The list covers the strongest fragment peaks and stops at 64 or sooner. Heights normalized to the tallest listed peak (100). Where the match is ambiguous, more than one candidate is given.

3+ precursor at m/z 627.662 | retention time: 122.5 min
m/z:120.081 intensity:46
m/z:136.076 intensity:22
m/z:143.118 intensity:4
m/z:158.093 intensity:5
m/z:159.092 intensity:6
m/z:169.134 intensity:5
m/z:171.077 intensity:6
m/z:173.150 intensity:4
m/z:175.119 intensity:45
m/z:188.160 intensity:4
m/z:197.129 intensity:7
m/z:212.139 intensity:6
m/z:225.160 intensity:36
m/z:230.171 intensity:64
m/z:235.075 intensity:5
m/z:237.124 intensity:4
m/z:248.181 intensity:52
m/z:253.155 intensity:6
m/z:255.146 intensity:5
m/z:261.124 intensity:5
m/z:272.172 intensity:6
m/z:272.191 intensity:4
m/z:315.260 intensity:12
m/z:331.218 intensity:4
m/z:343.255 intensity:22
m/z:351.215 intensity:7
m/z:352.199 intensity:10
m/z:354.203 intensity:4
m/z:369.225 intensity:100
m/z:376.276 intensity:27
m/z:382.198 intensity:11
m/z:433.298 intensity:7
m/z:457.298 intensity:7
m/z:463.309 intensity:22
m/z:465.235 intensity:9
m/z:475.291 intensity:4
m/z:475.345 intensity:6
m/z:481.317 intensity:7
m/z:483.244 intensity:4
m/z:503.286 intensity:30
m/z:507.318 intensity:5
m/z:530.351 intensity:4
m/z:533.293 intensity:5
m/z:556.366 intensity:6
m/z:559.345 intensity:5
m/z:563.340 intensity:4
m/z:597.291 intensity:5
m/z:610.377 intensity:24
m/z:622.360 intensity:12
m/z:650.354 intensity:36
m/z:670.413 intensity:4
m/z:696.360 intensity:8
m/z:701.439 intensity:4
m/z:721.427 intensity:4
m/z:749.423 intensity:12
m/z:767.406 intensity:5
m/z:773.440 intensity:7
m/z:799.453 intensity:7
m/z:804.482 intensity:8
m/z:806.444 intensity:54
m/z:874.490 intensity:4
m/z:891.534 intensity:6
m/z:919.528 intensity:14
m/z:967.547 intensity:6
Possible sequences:
* [TMT6plex]-LC[Carbamidomethyl]FVGLM[Oxidation]SMIDPPR (prob. 55%)
* [TMT6plex]-LC[Carbamidomethyl]FVGLMSM[Oxidation]IDPPR (prob. 45%)
Measured neutral mass: 1879.964 Da
Peak labels (best match): 120.081 is immonium F, 158.093 is y1-NH3, 175.119 is y1, 230.171 is whole tag, 235.075 is int. M[Oxidation]S, 255.146 is y2-NH3, 272.172 is y2, 315.260 is a1, 343.255 is b1, 351.215 is y3-H2O, 352.199 is y3-NH3, 369.225 is y3, 475.291 is a2, 503.286 is b2, 622.360 is a3, 650.354 is b3, 721.427 is a4, 749.423 is b4, 806.444 is b5, 891.534 is a6, 919.528 is b6

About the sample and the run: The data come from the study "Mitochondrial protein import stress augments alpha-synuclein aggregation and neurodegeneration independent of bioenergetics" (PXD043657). Species: Mus musculus. Sample details: material: spinal cord, Triton X-100 insoluble fraction; extract: 0.5% Triton X-100 insoluble fraction. The digestion used trypsin. Source instrument: Orbitrap Fusion Lumos.